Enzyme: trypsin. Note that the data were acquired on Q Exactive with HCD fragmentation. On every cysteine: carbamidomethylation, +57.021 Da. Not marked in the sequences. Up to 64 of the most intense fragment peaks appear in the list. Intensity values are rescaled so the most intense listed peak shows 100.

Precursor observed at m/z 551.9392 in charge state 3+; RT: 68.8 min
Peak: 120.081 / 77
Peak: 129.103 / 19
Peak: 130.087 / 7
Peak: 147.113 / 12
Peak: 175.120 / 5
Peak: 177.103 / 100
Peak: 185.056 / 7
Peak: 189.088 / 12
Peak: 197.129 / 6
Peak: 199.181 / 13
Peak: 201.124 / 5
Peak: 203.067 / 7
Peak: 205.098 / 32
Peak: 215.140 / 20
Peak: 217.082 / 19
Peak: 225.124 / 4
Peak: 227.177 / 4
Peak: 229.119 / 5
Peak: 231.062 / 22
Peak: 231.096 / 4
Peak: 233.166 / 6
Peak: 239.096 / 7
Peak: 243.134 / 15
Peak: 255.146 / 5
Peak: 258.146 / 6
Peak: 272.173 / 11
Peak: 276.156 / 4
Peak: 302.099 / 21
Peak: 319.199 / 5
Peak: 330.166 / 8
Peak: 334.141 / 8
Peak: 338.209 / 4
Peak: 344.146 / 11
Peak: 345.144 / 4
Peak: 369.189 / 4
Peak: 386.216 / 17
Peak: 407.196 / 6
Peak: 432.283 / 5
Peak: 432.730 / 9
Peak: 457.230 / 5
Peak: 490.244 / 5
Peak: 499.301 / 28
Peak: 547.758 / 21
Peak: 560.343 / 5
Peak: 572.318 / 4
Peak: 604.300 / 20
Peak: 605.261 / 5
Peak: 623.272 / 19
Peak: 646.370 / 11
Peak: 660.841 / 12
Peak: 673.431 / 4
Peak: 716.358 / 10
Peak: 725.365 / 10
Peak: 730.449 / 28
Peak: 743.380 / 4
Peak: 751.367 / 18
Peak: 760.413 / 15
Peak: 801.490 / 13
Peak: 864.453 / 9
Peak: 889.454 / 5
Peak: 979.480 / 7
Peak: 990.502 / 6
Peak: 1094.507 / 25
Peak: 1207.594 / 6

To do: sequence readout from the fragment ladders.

The precursor, m/z 551.9392 with charge state 3+, has neutral mass 1652.796 Da.

Reading from the C-terminal end, the y series starts at water plus a proton (19.018):
y1 147.113: +128.095 = K
y2 276.156: +129.043 = E
y3 407.196: +131.040 = M
y5 623.272: +216.076 = maybe D + T, or E + S; order not shown
y6 751.367: +128.095 = K
y7 864.453: +113.086 = L/I
y8 979.480: +115.027 = D
y9 1094.507: +115.027 = D
y10 1207.594: +113.087 = L/I
From the final y ion to the full peptide (MH+): 446.21 = an open gap

b series | from N-terminus | start H+ (1.007):
b2 205.098: +204.091 = maybe F + G; order not shown
b3 334.141: +129.043 = E

Between the cleavages of b 334.141 and y 1207.594, by the precursor mass: 113.08 = L/I

What the steps support is [gap 204.091]ELLDDLK[gap 216.076]MEK; they leave the rest open. Mass does not tell L from I, so L stands for either.

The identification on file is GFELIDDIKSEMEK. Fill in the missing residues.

The gap of 204.091 is GF, calculated 204.090.
The gap of 216.076 is SE, calculated 216.075.
Total: 1652.797 Da calculated, 1652.796 Da from the precursor.

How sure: confident
Peak labels: 120.081 [immonium F]; 129.103 [y1-H2O+]; 130.087 [y1-NH3+]; 147.113 [y1+]; 177.103 [a2+]; 199.181 [LI-CO internal]; 201.124 [ID-CO internal]; 203.067 [DD-CO internal]; 205.098 [b2+]; 215.140 [EL-CO internal]; 225.124 [EL-H2O internal]; 227.177 [LI internal]; 229.119 [ID internal]; 231.062 [DD internal]; 243.134 [EL internal]; 258.146 [y2-H2O+]; 276.156 [y2+]; 334.141 [b3+]; 344.146 [IDD internal]; 407.196 [y3+]; 432.730 [y7++]; 457.230 [LIDD internal]; 490.244 [y8++]; 547.758 [y9++]; 604.300 [y10++]; 605.261 [y5-H2O+]; 623.272 [y5+]; 660.841 [y11++]; 716.358 [y12-H2O++]; 725.365 [y12++]; 751.367 [y6+]; 864.453 [y7+]; 979.480 [y8+]; 1094.507 [y9+]; 1207.594 [y10+]
Probably co-isolated: SELFSVTENFLNPR (3+), giving 175.120 [y1+]; 217.082 [b2+]; 272.173 [y2+]; 330.166 [b3+]; 386.216 [y3+]; 499.301 [y4+]; 646.370 [y5+]; 760.413 [y6+]; 889.454 [y7+]; 990.502 [y8+]